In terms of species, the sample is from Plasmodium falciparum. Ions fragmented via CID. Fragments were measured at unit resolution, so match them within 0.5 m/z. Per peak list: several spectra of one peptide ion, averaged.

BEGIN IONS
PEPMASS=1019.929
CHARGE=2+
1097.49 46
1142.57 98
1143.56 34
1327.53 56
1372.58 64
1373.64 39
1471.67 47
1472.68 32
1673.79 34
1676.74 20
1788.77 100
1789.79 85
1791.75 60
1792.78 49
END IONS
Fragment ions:
- 1142.57: y9
- 1372.58: y11
- 1471.67: y12
- 1673.79: y14
- 1788.77: y15
- 1097.49: b10
- 1327.53: b12
- 1676.74: b14
- 1791.75: b15
- 1143.56: y9 isotope
- 1373.64: y11 isotope
- 1472.68: y12 isotope
- 1789.79: y15 isotope
- 1792.78: b15 isotope
Assignment: HIDSDVDDAETEWYDTK (prob. 99%)
PTMs: none | Formula: C87H123N21O36 | Theoretical neutral mass: 2037.8440 Da | Intensity explained: 100% | Backbone bonds with an ion: 9 of 16 | Order taken from the database: H1-I2, S4-D5, A9-E10, T11-E12, W13-Y14, T16-K17